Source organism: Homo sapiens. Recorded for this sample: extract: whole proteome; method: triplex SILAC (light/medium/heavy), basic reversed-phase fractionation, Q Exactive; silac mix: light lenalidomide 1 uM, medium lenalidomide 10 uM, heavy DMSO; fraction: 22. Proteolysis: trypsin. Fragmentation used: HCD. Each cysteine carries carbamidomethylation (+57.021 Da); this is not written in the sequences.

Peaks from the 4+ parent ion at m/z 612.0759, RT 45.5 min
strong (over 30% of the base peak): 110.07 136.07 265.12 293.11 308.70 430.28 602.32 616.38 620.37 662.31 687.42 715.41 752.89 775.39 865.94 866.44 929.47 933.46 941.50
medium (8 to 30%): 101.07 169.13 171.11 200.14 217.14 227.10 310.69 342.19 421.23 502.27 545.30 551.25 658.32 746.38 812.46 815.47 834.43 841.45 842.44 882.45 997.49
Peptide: RKTPEASAIGLHQDPELGDAALR
Confidence in the match: probable
Modified residues: none
Calculated monoisotopic mass: 2444.2772 Da
Mass error: -1.1 ppm
Share of listed intensity explained: 38%
Backbone bonds with an ion: 8 of 22
Protein: Phosphatidylinositol-3,5-bisphosphate 3-phosphatase MTMR3 (MTMR3, Q13615)
Location: 729-751
Species: Homo sapiens
Measured neutral mass: 2444.274 Da
What each peak is: {"430.28": "y4", "545.30": "y5", "602.32": "y6", "715.41": "y7", "941.50": "y9", "746.38": "y14++", "342.19": "b6++", "841.45": "b8", "421.23": "b8++", "752.89": "b14++", "502.27": "b14+++", "865.94": "b16++", "101.07": "immonium Q", "110.07": "immonium H", "866.44": "b16++ isotope"}